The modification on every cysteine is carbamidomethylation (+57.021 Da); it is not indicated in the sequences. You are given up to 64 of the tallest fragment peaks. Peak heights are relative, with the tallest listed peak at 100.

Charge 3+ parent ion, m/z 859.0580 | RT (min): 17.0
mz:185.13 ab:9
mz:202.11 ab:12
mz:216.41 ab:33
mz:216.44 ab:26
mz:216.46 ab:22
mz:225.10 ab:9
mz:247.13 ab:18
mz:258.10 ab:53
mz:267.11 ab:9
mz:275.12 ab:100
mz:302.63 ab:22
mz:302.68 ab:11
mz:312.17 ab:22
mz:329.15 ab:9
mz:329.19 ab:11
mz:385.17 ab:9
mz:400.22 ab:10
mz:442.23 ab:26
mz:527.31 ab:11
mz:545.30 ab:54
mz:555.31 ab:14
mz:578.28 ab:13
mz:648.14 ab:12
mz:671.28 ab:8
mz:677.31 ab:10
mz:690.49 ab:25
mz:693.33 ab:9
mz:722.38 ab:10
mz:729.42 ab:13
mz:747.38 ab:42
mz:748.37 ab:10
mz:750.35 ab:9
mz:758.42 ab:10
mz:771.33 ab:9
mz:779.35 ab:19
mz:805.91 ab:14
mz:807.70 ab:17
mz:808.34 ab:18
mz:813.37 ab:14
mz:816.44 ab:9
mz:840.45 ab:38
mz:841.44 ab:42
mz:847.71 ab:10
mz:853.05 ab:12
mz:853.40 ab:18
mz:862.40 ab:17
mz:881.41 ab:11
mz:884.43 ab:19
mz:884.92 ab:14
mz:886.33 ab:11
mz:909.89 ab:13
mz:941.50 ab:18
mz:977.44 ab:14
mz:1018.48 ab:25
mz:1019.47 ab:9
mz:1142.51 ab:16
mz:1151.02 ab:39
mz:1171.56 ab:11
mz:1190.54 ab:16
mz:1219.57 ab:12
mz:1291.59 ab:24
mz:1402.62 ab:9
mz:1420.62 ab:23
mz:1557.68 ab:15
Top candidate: HHSESVMPLHETNVDDSRNNEK
Confidence: high
Runners-up: none
PTMs: none | Elemental formula: C104H163N35O40S | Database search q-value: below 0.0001 | From protein: Pdz domain containing protein (EmuJ_000105600, A0A087VYL9) | Residues: 156-177 | Taxon: Echinococcus multilocularis | Neutral mass: 2574.152 Da | Residues whose order the peaks leave open: S3-V6, P8-L9, S17-K22
Identified fragments:
mz:185.13 ab:9 = ?
mz:202.11 ab:12 = ?
mz:216.41 ab:33 = ?
mz:216.44 ab:26 = ?
mz:216.46 ab:22 = ?
mz:225.10 ab:9 = int. HS
mz:247.13 ab:18 = a2
mz:258.10 ab:53 = ?
mz:267.11 ab:9 = int. HE
mz:275.12 ab:100 = b2
mz:302.63 ab:22 = ?
mz:302.68 ab:11 = ?
mz:312.17 ab:22 = ?
mz:329.15 ab:9 = int. NVD
mz:329.19 ab:11 = ?
mz:385.17 ab:9 = ?
mz:400.22 ab:10 = ?
mz:442.23 ab:26 = ?
mz:527.31 ab:11 = ?
mz:545.30 ab:54 = ?
mz:555.31 ab:14 = ?
mz:578.28 ab:13 = b10^2
mz:648.14 ab:12 = ?
mz:671.28 ab:8 = ?
mz:677.31 ab:10 = b6
mz:690.49 ab:25 = ?
mz:693.33 ab:9 = ?
mz:722.38 ab:10 = ?
mz:729.42 ab:13 = ?
mz:747.38 ab:42 = y6
mz:748.37 ab:10 = ?
mz:750.35 ab:9 = b13^2
mz:758.42 ab:10 = ?
mz:771.33 ab:9 = ?
mz:779.35 ab:19 = y13^2
mz:805.91 ab:14 = ?
mz:807.70 ab:17 = ?
mz:808.34 ab:18 = b7
mz:813.37 ab:14 = y21^3
mz:816.44 ab:9 = ?
mz:840.45 ab:38 = ?
mz:841.44 ab:42 = ?
mz:847.71 ab:10 = ?
mz:853.05 ab:12 = parent-18^3
mz:853.40 ab:18 = parent-17^3
mz:862.40 ab:17 = y7
mz:881.41 ab:11 = ?
mz:884.43 ab:19 = y15^2
mz:884.92 ab:14 = ?
mz:886.33 ab:11 = ?
mz:909.89 ab:13 = ?
mz:941.50 ab:18 = ?
mz:977.44 ab:14 = y8
mz:1018.48 ab:25 = b9
mz:1019.47 ab:9 = ?
mz:1142.51 ab:16 = y20-17^2
mz:1151.02 ab:39 = y20^2
mz:1171.56 ab:11 = ?
mz:1190.54 ab:16 = y10
mz:1219.57 ab:12 = y21^2
mz:1291.59 ab:24 = y11
mz:1402.62 ab:9 = y12-18
mz:1420.62 ab:23 = y12
mz:1557.68 ab:15 = y13

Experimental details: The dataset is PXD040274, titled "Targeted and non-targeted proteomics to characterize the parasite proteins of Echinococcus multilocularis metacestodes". Organism of origin: Echinococcus multilocularis. Proteins were digested with trypsin. Fragmentation type: HCD.